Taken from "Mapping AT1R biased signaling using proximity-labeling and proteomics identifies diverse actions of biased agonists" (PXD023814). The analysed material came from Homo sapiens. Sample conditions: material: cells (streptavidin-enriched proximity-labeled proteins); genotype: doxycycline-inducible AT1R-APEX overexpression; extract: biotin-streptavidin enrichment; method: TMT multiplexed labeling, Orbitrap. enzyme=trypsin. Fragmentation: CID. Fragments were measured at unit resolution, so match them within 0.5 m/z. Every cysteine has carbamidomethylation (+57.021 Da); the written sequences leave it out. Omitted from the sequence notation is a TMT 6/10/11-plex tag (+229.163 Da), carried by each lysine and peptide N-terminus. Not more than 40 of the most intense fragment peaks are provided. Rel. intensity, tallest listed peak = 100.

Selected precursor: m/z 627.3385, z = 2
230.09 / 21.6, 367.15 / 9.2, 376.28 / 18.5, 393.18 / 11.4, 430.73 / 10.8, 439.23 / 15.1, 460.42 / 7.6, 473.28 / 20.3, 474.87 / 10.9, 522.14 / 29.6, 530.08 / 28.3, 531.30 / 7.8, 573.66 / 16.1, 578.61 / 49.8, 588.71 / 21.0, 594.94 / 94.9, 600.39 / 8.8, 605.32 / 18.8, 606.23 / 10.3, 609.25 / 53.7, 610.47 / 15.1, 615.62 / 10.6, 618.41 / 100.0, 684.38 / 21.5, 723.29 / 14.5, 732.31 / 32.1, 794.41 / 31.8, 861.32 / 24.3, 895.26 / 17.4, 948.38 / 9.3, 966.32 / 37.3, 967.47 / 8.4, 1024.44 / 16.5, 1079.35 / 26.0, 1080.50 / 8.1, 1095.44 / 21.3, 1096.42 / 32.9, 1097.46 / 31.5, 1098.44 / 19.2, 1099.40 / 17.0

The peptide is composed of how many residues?
A total of 9 residues.

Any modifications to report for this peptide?
No, none to report.

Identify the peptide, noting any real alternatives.
1) YESNATALR | 0.99

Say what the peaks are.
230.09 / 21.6 ?, 367.15 / 9.2 ?, 376.28 / 18.5 ?, 393.18 / 11.4 b(1), 430.73 / 10.8 ?, 439.23 / 15.1 ?, 460.42 / 7.6 y(4), 473.28 / 20.3 ?, 474.87 / 10.9 ?, 522.14 / 29.6 b(2), 530.08 / 28.3 ?, 531.30 / 7.8 ?, 573.66 / 16.1 ?, 578.61 / 49.8 ?, 588.71 / 21.0 ?, 594.94 / 94.9 ?, 600.39 / 8.8 ?, 605.32 / 18.8 ?, 606.23 / 10.3 ?, 609.25 / 53.7 b(3), 610.47 / 15.1 ?, 615.62 / 10.6 ?, 618.41 / 100.0 p-H2O^2, 684.38 / 21.5 ?, 723.29 / 14.5 b(4), 732.31 / 32.1 y(7), 794.41 / 31.8 b(5), 861.32 / 24.3 y(8), 895.26 / 17.4 b(6), 948.38 / 9.3 b(7)-H2O, 966.32 / 37.3 b(7), 967.47 / 8.4 b(7) 13C, 1024.44 / 16.5 ?, 1079.35 / 26.0 b(8), 1080.50 / 8.1 b(8) 13C, 1095.44 / 21.3 ?, 1096.42 / 32.9 ?, 1097.46 / 31.5 ?, 1098.44 / 19.2 ?, 1099.40 / 17.0 ?

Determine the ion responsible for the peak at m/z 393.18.
m/z 393.18 is identified as b(1), representing the first residue (Y), charge 1+.

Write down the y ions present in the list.
y4, y7 and y8.

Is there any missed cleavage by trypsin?
Missed cleavages: none.

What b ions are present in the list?
b1, b2, b3, b4, b5, b6, b7 and b8.